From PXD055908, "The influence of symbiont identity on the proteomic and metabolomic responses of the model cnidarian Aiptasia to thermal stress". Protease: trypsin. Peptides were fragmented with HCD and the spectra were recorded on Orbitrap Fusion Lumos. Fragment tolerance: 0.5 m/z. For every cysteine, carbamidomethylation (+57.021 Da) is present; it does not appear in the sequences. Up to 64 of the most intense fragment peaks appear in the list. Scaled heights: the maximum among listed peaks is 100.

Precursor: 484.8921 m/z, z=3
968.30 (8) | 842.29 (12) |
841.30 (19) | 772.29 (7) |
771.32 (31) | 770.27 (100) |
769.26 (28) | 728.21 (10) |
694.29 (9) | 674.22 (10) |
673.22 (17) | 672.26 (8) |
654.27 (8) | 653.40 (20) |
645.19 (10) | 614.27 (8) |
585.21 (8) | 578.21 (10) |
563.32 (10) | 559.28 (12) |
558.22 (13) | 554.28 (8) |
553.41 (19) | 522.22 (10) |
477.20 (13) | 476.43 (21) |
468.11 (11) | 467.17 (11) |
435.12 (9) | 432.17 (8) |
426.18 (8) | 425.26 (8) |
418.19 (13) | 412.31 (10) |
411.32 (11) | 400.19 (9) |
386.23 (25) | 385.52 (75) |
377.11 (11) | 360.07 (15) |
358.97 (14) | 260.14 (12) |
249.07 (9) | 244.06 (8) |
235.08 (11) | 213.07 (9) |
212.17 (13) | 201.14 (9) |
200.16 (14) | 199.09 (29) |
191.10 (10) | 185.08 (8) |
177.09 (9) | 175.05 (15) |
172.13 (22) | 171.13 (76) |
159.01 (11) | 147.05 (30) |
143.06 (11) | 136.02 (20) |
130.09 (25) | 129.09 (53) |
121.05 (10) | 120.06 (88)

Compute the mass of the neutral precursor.
Taking the proton mass 1.00728 off the m/z and then multiplying by 3 gives 1451.654 Da.

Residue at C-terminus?
K, that is, lysine.

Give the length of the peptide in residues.
Residues: 12.

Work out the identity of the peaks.
147.05 (y1), 260.14 (y2), 418.19 (y4), 578.21 (y5), 968.30 (y8), 653.40 (y11^2), 614.27 (b5), 728.21 (b6), 129.09 (y1-H2O), 467.17 (b4-H2O), 191.10 (a2), 120.06 (immonium F)

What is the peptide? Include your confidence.
FAEHENFCSALK (99%)

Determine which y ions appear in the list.
y1, y2, y4, y5, y8 and y11.

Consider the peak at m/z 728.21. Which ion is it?
What appears at m/z 728.21 is b6, namely the first 6 residues (FAEHEN), charge 1+.

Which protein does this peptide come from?
Uncharacterized protein (A0A913WVZ9), residues 8 to 19.